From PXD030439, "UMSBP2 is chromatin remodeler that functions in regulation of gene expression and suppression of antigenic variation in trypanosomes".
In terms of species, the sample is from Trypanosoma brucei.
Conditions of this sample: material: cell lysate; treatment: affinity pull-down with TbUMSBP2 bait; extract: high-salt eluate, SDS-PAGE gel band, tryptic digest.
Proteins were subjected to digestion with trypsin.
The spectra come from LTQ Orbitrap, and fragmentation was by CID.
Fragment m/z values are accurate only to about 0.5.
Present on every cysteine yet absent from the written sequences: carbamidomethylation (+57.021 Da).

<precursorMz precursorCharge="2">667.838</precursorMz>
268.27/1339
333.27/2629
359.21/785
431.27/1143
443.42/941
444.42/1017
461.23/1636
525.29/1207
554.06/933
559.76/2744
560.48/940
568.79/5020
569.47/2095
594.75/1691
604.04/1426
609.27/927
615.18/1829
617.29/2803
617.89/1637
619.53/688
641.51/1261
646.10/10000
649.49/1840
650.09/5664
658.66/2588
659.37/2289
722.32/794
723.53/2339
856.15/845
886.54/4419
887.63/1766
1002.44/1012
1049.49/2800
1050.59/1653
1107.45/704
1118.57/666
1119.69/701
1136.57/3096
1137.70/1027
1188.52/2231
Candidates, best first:
1) TPSYYYVKGEK, 0.99
Modified residues: none
Elemental formula: C63H91N13O19
Explained intensity: 53%
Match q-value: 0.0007
Species: Trypanosoma brucei
Measured neutral mass: 1333.661 Da
Peak labels: 333.27 (y3) | 461.23 (y4) | 560.48 (y5) | 723.53 (y6) | 886.54 (y7) | 1049.49 (y8) | 525.29 (y8++) | 1136.57 (y9) | 568.79 (y9++) | 617.29 (y10++) | 1002.44 (b8) | 1188.52 (b10) | 594.75 (b10++) | 1118.57 (y9-H2O) | 1119.69 (y9-NH3) | 268.27 (b3-H2O) | 431.27 (b4-H2O) | 658.66 (precursor-H2O++) | 887.63 (y7 isotope) | 1050.59 (y8 isotope) | 1137.70 (y9 isotope)